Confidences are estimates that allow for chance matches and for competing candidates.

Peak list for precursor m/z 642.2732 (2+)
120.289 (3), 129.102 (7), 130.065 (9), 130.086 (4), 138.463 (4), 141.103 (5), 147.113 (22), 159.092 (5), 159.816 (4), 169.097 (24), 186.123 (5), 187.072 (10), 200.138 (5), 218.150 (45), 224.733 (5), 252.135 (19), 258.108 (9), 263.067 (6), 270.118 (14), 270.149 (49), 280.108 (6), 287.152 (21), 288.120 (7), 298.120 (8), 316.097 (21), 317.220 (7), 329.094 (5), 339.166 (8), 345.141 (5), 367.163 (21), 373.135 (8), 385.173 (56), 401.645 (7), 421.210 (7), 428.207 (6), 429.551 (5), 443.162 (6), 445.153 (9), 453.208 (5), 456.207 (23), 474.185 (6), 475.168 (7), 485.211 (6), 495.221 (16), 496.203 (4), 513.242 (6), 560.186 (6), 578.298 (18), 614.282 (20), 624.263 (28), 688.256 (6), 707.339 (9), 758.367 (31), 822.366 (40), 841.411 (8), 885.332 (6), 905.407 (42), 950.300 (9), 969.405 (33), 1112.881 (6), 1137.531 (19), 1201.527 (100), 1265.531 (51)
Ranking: {"QWM(+15.99)DENM(+15.99)VAK": "very strong"}
Modifications: oxidation on M3 and oxidation on M7 | Formula: C53H82N14O19S2 | Backbone bonds with an ion: 7 of 9 | Source protein: Eukaryotic translation initiation factor 4 gamma 3 isoform X1 (LOC113495640, A0A7E5VPR5) | Position in protein: 1623-1632 | Taxon: Trichoplusia ni | Residues whose order the peaks leave open: Q1-W2, N6-M7
Identified fragments:
129.102  y1-18
130.086  y1-17
147.113  y1
159.092  imm(W)
200.138  y2-18
218.150  y2
287.152  a2
298.120  b2-17
317.220  y3
445.153  b3-17
453.208  y8-64^2+
485.211  y8^2+
560.186  b4-17
578.298  y5
707.339  y6
758.367  y7-64
822.366  y7
905.407  y8-64
950.300  b7-17
969.405  y8

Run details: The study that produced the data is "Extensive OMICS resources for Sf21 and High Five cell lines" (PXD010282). Species listed for the study: Spodoptera frugiperda and Trichoplusia ni. Recorded for this sample: strain: High Five; material: cells; extract: tryptic peptides, high pH reversed-phase prefractionated; method: MaxQuant Andromeda peak list, HCD FTMS. Proteins were proteolysed with trypsin. Fragments with a clear isotope pattern were recalculated as singly charged ions.